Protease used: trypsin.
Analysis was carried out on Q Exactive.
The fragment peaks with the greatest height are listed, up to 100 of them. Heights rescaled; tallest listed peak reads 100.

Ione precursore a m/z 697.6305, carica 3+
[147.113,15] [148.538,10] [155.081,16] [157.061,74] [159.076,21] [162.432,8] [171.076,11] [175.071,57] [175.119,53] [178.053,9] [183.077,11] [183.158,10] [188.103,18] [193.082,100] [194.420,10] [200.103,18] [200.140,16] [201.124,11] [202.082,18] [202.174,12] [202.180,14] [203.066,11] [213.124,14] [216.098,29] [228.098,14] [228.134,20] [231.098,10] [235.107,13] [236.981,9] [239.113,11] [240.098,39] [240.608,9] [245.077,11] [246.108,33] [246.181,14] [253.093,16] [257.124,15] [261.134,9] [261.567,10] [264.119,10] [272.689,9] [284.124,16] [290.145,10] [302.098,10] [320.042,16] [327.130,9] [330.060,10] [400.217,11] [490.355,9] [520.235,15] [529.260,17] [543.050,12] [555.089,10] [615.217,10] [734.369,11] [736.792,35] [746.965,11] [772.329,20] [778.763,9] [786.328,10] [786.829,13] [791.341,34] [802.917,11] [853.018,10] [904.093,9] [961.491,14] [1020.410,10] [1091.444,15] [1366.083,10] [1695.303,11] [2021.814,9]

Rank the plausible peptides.
KAAEEMMNDAHDEVQQASS
Posterior probability: 0.99
Could also be: none found

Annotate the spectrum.
y2 = 193.082; y2-H2O = 175.071; b13 2+ = 736.792; b7 = 791.341; y3-H2O = 246.108; b5 = 529.260; b2 = 200.140; y5 = 520.235; b10 = 1091.444; b14 2+ 13C = 786.829; b4 = 400.217; b14 2+ = 786.328; y3 = 264.119; b9 = 1020.410